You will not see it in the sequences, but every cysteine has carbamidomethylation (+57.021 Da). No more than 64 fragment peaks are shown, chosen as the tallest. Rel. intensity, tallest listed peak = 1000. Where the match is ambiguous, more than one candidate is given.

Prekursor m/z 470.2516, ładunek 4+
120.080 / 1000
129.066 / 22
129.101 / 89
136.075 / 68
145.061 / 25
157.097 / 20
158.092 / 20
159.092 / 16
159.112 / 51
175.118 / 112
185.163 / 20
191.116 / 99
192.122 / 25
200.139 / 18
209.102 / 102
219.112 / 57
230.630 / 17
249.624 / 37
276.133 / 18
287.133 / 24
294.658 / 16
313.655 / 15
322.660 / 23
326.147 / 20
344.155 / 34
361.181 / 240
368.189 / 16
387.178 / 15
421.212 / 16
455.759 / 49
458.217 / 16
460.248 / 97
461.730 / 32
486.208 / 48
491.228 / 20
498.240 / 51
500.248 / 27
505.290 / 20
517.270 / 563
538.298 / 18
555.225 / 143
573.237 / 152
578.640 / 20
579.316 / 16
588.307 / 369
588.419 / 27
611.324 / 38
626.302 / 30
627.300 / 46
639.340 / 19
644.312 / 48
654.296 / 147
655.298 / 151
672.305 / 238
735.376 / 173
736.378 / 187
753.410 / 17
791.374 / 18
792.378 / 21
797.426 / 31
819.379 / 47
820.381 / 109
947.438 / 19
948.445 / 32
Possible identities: {"GSSSHGDKLVLSVLHGER": "fairly high"}
Mods: none; Monoisotopic mass: 1876.9755 Da; Intensity explained: 13%; Order not shown by the fragments: G1-S2, S3-L9, S12-V13, G16-E17
Fragment ions:
  145.061 b2
  158.092 y1-NH3
  175.118 y1
  249.624 y4^2
  287.133 y2-NH3
  344.155 y3-NH3
  361.181 y3
  455.759 y8^2
  498.240 y4
  505.290 y9^2
  578.640 y16^3
  611.324 y5
  797.426 y7

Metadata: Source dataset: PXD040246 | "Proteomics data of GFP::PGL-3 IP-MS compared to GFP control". The biological source of the sample is Caenorhabditis elegans. The sample was digested using trypsin. Measured on Orbitrap Exploris 480 (HCD).